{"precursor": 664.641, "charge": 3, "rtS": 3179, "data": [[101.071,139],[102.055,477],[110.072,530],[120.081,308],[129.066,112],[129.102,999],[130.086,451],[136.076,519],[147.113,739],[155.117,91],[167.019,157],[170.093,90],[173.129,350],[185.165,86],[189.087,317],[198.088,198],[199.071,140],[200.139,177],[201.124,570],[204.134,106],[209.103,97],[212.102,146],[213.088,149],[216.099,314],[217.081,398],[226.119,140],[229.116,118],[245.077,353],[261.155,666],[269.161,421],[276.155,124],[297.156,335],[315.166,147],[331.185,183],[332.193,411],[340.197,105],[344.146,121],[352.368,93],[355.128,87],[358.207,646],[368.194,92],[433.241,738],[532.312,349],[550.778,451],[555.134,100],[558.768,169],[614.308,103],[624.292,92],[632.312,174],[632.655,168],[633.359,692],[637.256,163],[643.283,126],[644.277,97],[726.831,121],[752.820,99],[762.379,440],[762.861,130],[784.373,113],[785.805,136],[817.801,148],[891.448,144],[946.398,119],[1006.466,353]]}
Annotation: 147.113 is y1 +K; 204.134 is y2 +G; 261.155 is y3 +G; 332.193 is y4 +A; 433.241 is y5 +T; 532.312 is y6 +V; 633.359 is y7 +T; 891.448 is y9 +EE; 1006.466 is y10 +D; 216.099 is b3 +GGT; 315.166 is b4 +V; 614.308 is b7 +ADL; 129.102 is y1-H2O; 130.086 is y1-NH3; 558.768 is y11-H2O++; 198.088 is b3-H2O; 297.156 is b4-H2O; 368.194 is b5-H2O; 344.146 is int DLD; 101.071 is imm Q; 102.055 is imm E
Match: GGTVADLDEQDEETVTAGGK 0.99
Mods: none
Elemental formula: C80H130N22O37
Monoisotopic mass: 1990.8967 Da
Intensity explained: 46%
Backbone bonds with an ion: 12 of 19
Source protein: SWI/SNF complex subunit SMARCC1 (SMARCC1, Q92922)
Protein positions: 402-421
Organism: Homo sapiens
Observed mass: 1990.901 Da

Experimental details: The sample was sourced from Homo sapiens. Enzyme: trypsin. Fragmentation technique: HCD.